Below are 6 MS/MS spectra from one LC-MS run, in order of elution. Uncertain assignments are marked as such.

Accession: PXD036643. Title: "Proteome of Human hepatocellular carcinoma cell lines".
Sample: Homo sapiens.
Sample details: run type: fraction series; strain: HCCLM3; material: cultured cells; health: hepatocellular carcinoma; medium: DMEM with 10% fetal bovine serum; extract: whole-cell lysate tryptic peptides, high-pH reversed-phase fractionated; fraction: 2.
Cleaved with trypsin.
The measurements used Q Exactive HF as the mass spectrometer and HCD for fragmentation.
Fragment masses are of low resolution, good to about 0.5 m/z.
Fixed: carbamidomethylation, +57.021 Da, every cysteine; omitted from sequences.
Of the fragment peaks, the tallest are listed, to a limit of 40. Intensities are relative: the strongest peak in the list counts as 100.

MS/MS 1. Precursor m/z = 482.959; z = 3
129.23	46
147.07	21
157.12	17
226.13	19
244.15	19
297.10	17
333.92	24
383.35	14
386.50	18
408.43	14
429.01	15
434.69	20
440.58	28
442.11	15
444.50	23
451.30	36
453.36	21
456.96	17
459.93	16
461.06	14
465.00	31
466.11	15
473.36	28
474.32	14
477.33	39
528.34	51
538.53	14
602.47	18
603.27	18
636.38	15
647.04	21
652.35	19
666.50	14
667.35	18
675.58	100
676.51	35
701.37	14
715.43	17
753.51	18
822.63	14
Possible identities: none found

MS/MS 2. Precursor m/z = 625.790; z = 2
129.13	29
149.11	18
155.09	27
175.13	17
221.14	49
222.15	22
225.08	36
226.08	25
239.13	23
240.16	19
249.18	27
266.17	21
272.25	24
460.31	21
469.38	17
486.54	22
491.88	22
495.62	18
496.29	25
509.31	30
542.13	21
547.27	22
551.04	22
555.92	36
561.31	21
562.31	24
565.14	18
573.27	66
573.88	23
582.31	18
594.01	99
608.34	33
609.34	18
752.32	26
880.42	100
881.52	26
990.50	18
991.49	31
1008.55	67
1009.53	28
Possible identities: unassigned

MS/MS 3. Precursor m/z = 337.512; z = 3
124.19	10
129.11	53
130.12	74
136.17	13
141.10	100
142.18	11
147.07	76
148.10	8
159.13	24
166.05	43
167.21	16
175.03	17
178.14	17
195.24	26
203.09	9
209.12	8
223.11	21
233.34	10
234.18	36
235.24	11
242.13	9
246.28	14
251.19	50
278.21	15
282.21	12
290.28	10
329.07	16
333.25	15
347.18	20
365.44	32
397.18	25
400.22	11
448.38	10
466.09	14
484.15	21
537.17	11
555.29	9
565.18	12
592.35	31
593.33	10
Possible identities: no reliable match

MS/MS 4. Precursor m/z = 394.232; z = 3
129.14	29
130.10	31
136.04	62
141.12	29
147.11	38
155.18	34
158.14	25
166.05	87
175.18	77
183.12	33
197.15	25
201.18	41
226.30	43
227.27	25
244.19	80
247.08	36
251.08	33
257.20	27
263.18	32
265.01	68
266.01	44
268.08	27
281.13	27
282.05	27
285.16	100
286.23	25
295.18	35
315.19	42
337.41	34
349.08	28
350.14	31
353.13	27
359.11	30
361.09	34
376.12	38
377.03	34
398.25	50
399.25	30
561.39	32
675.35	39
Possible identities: unassigned

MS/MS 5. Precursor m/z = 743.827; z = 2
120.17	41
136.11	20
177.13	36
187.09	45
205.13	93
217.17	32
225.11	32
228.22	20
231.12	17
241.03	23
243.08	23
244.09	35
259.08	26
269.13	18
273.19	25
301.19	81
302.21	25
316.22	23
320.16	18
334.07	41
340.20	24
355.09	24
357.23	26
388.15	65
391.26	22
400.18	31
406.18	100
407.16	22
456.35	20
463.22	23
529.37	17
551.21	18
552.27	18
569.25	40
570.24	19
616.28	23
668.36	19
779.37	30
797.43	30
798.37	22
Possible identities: no peptide assigned

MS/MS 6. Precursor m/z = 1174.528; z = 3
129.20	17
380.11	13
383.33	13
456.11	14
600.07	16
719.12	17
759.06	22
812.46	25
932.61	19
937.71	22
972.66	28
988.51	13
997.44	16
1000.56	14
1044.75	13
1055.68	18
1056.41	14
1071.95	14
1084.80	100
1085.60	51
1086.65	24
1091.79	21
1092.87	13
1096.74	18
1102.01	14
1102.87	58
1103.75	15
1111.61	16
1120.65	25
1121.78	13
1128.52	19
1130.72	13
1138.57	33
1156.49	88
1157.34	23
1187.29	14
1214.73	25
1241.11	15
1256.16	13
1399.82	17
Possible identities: none found